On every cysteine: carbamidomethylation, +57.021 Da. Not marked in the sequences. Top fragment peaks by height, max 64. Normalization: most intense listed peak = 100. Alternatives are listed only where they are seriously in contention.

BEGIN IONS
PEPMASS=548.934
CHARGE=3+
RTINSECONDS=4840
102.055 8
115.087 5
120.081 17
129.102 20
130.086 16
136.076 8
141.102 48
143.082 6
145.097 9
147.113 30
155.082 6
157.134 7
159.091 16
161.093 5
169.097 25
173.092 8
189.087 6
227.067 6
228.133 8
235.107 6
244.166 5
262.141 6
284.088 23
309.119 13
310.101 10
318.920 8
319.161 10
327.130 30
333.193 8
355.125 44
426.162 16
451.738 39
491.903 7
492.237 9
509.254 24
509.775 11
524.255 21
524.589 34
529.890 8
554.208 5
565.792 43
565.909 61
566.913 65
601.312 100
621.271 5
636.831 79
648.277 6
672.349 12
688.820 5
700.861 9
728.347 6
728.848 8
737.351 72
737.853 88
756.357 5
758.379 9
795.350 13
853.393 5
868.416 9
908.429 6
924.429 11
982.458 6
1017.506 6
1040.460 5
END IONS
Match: EN[+0.9840]GAAALDGRLQEGDK - very high
Modified residues: deamidation on N2 | Intensity explained: 40% | Bond coverage: 11 of 15 | Protein: Synaptojanin-2-binding protein (SYNJ2BP, P57105) | Species: Homo sapiens | Neutral mass: 1643.780 Da | Residues whose order the peaks leave open: G9-E13
Labelled peaks:
| m/z | ion |
|---|---|
| 601.312 | y(11)^2+ |
| 636.831 | y(12)^2+ |
| 355.125 | b(4)-18 |
| 565.792 | y(10)^2+ |
| 451.738 | y(8)^2+ |
| 147.113 | y(1) |
| 509.254 | y(9)^2+ |
| 284.088 | b(3)-18 |
| 129.102 | y(1)-18 |
| 426.162 | b(5)-18 |
| 130.086 | y(1)-17 |
| 672.349 | y(13)^2+ |
| 319.161 | y(3) |
| 758.379 | y(15)^2+ |
| 700.861 | y(14)^2+ |
| 102.055 | a(1) |
| 262.141 | y(2) |
| 227.067 | b(2)-18 |

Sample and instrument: The biological source of the sample is Homo sapiens. Sample conditions: material: colorectal tissue, microdissected cells (FFPE); clinical group: normal mucosa. The peptides come from proteins digested with trypsin. The peptide ions were fragmented by HCD.